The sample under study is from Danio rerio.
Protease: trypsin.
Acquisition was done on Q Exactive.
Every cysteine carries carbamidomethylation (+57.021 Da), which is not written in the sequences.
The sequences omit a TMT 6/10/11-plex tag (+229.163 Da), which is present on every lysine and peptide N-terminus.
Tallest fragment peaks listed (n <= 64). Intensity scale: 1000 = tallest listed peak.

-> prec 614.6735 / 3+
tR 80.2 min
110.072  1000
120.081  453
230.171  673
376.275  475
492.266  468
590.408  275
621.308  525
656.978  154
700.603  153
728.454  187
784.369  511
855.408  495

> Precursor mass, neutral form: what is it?
First m/z − 1.00728, then × 3: 1840.999 Da.

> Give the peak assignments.
376.28 -> y1 +K, 590.41 -> y3 +TI, 492.27 -> b2 +FD, 621.31 -> b3 +E, 784.37 -> b4 +Y, 855.41 -> b5 +A, 110.07 -> imm. H, 120.08 -> imm. F, 230.17 -> tag ion

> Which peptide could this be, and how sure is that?
FDEYAIFHTIK 99%

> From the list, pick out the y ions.
y1 and y3.

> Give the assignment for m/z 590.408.
The peak at m/z 590.408 is the ion y3, which here means the last 3 residues (TIK), charge 1+.

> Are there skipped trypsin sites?
There are none.

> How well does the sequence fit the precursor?
We calculate m/z 614.6782, so the error is -7.7 ppm.